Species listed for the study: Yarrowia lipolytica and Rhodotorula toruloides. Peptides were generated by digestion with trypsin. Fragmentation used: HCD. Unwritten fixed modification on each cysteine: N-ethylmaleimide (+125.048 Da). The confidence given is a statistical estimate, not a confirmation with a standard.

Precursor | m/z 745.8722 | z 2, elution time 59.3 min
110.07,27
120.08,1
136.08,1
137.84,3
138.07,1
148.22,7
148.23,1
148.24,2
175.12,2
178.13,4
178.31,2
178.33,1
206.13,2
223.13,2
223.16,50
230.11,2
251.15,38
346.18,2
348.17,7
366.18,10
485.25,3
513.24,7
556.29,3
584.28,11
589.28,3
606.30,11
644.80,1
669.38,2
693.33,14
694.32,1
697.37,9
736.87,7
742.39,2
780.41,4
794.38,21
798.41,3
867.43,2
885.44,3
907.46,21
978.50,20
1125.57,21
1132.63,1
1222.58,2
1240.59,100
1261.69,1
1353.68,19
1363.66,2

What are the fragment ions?
y1 = 175.12, y4 = 346.18, y6 = 606.30, y7 = 693.33, y8 = 794.38, y9 = 907.46, y10 = 978.50, y11 = 1125.57, y12 = 1240.59, y13 = 1353.68, b2 = 251.15, b3 = 366.18, b4 = 513.24, b5 = 584.28, b6 = 697.37, b7 = 798.41, b8 = 885.44, y6-NH3 = 589.28, y12-H2O = 1222.58, b3-H2O = 348.17, b7-H2O = 780.41, b8-H2O = 867.43, a2 = 223.16, a4 = 485.25, a5 = 556.29, a6 = 669.38, parent-H2O^2 = 736.87, imm. H = 110.07, imm. F = 120.08, imm. Y = 136.08

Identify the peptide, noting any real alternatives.
HIDFALTSPYGGGR
Estimated probability: 99%

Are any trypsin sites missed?
Zero.